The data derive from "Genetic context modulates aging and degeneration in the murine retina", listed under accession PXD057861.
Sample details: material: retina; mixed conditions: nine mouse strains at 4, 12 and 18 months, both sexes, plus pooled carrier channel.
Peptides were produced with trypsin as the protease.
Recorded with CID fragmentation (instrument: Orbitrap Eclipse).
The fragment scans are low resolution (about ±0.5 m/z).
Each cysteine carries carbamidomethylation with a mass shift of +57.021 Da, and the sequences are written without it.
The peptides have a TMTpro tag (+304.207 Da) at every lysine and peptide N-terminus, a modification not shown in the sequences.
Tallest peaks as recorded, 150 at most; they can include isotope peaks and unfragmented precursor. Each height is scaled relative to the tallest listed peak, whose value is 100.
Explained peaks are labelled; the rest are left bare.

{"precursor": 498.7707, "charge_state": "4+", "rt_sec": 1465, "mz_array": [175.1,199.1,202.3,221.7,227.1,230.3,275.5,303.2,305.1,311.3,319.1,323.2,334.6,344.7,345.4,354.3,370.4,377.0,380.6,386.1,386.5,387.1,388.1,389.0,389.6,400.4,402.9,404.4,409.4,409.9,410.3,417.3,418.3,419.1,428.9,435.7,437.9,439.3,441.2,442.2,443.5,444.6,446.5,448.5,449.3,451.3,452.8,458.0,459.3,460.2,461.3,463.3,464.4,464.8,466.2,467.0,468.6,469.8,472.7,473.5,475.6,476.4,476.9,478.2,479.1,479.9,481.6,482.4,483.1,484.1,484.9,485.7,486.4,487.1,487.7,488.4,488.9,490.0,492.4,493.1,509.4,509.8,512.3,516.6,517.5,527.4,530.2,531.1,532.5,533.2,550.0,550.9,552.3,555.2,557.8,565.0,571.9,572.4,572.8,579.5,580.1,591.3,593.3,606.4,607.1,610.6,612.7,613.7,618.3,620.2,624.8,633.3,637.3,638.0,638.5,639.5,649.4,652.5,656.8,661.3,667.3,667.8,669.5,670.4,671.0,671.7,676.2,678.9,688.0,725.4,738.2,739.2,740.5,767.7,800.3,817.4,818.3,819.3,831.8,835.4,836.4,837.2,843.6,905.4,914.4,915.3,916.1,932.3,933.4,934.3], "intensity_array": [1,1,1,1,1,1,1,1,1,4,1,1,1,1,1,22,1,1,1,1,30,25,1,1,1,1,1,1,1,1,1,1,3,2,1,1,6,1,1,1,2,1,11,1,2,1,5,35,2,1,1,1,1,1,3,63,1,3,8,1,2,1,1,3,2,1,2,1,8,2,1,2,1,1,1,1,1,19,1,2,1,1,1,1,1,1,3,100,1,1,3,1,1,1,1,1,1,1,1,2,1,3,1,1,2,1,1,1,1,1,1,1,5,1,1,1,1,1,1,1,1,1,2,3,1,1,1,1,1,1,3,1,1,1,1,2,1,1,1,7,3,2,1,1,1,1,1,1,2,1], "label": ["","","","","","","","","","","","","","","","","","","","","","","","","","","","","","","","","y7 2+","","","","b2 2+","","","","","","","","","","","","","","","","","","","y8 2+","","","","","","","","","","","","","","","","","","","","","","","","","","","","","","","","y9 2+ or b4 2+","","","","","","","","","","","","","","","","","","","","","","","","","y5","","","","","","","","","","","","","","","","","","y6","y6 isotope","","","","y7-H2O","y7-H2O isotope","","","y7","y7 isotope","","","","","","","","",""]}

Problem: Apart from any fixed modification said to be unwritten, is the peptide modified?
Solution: The answer is no.

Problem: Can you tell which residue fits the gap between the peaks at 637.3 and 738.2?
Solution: With a residue mass of 101.0, threonine (T) matches the gap of 100.9.

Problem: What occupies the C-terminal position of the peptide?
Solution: Arginine, written R.

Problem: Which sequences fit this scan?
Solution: HKGEPPTSSCQR, probability 99%

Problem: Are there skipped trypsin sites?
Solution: Count: 1. Location: after K2.